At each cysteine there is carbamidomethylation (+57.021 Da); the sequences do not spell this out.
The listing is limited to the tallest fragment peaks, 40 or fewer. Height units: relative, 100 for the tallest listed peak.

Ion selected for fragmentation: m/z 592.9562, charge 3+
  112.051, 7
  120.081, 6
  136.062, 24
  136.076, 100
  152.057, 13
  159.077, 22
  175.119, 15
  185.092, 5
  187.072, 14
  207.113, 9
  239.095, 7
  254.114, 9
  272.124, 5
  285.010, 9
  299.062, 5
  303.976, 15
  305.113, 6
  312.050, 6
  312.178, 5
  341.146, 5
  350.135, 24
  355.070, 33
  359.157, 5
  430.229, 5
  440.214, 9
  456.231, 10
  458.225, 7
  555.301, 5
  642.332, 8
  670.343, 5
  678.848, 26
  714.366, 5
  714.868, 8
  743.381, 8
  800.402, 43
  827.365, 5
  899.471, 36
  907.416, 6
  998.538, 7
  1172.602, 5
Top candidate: DAYAPSSSVVGTSVGSHR
Chance of being right: 0.99
Mods: none
Error: +1.6 ppm
Explained intensity: 68%
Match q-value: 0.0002
Source protein: RNA-binding protein 15 (Rbm15, Q0VBL3)
Protein positions: 263-280
Taxon: Mus musculus
Order taken from the database: D1-A2, P5-S6, G15-S16
Annotation: 175.12 [y1]; 312.18 [y2]; 456.23 [y4]; 555.30 [y5]; 642.33 [y6]; 743.38 [y7]; 800.40 [y8]; 899.47 [y9]; 998.54 [y10]; 1172.60 [y12]; 678.85 [y14++]; 714.37 [y15++]; 187.07 [b2]; 350.14 [b3]; 159.08 [a2]; 185.09 [PS internal]; 254.11 [PSS-H2O internal]; 272.12 [PSS internal]; 359.16 [PSSS internal]; 458.23 [PSSSV internal]; 136.08 [immonium Y]; 714.87 [y15++ 13C]

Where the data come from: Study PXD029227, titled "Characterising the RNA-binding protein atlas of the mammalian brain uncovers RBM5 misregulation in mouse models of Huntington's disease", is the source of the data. This sample is of Mus musculus origin. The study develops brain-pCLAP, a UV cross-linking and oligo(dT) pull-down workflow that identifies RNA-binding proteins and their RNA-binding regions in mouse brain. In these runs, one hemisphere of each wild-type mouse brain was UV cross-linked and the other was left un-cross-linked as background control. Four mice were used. Recorded for this sample: material: brain hemisphere dissociated cells; genotype: wild type (R6/2 littermate); treatment: UV cross-linked (254 nm); extract: oligo(dT) pull-down of RNA-bound peptides; method: Q Exactive HF, C18 nanoLC, DDA. Protease used: trypsin. Fragmentation method: HCD.